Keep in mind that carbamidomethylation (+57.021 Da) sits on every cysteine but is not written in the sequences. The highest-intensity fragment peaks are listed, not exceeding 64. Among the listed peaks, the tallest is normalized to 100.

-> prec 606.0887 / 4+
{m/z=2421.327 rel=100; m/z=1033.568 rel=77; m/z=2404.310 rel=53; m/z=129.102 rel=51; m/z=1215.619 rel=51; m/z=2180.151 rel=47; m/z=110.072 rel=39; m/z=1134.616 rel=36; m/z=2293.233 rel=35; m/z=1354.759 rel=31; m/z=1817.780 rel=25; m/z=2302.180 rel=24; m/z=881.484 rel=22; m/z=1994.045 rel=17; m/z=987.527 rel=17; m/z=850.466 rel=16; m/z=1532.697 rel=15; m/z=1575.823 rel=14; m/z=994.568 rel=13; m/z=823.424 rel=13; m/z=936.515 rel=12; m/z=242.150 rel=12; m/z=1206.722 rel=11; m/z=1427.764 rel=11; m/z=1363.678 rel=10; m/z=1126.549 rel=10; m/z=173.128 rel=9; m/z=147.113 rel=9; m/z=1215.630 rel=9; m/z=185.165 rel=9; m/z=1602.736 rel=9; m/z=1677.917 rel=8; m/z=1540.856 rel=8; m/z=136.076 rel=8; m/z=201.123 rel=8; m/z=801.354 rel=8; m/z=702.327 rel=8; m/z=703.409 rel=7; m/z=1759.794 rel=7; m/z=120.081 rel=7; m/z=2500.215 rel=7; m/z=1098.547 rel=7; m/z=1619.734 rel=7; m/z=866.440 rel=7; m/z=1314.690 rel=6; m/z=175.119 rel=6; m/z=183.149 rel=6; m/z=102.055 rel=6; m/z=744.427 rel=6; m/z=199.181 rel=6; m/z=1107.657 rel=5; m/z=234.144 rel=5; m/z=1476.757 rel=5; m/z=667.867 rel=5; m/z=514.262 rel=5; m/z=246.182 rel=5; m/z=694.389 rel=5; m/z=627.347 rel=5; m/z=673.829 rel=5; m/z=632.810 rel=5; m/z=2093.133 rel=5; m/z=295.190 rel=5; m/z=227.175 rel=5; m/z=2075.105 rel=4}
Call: KLSVSTQHILVPMHFNLELSK, almost certain
Mods: none | Theoretical neutral mass: 2420.3250 Da | Precursor error: +0.3 ppm | Intensity explained: 50% | Cleavages seen: 14 of 20 | Taxon: Homo sapiens | Precursor neutral mass: 2420.326 Da
Marked peaks:
| m/z | ion |
|---|---|
| 147.113 | y(1)+ +K |
| 234.144 | y(2)+ +S |
| 850.466 | y(7)+ |
| 987.527 | y(8)+ +H |
| 1215.619 | y(10)+ +PM |
| 1314.690 | y(11)+ +V |
| 1427.764 | y(12)+ +L |
| 1540.856 | y(13)+ +I |
| 1677.917 | y(14)+ +H |
| 1994.045 | y(17)+ +STQ |
| 2093.133 | y(18)+ +V |
| 2180.151 | y(19)+ +S |
| 2293.233 | y(20)+ +L |
| 744.427 | b(7)+ |
| 881.484 | b(8)+ +H |
| 994.568 | b(9)+ +I |
| 1107.657 | b(10)+ +L |
| 1206.722 | b(11)+ +V |
| 2075.105 | b(18)+ |
| 129.102 | y(1)-H2O+ |
| 2421.327 | precursor+ |
| 102.055 | imm. E |
| 110.072 | imm. H |
| 120.081 | imm. F |

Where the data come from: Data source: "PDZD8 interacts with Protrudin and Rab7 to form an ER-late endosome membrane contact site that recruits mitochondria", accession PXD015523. This one is from Homo sapiens. Conditions of this sample: strain: HCT116; material: cells; treatment: DSP crosslinking; extract: immunoprecipitation, on-bead tryptic digest. Proteolytic enzyme: trypsin. Source instrument: Q Exactive Plus. These are deconvoluted peaks, so an ion of higher charge, the precursor included, can appear at its 1+ m/z.